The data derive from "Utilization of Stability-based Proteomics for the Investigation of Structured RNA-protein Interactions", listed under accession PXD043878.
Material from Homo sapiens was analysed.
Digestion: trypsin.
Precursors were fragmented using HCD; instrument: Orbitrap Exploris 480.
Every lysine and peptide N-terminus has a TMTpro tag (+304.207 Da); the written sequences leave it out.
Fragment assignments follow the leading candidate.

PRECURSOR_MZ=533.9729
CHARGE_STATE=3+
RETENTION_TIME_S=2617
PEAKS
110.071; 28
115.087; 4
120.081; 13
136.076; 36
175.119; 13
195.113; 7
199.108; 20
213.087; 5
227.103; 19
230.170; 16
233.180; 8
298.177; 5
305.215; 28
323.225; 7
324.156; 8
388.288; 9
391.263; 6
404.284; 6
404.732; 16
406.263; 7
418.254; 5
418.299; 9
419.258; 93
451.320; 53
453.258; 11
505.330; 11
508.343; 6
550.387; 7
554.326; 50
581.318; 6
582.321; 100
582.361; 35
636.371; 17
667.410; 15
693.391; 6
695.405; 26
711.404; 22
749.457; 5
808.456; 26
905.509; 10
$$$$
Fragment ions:
136.076 immonium Y
195.113 internal-PP
199.108 internal-PE-CO
227.103 internal-PE
305.215 whole tag
324.156 internal-PPE
391.263 a1+
404.732 y4++
419.258 b1+
451.320 y1+
453.258 y5++
554.326 a2+
582.321 b2+
582.361 y2+
667.410 a3+
693.391 y3-H2O+
695.405 b3+
711.404 y3+
808.456 y4+
905.509 y5+
Shortlist:
- NYLPPEMK [0.99]
Monoisotopic mass: 1598.8987 Da
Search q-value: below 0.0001
Protein: Sister chromatid cohesion protein PDS5 homolog B (PDS5B, Q9NTI5)
Precursor neutral mass: 1598.897 Da
Order not shown by the fragments: none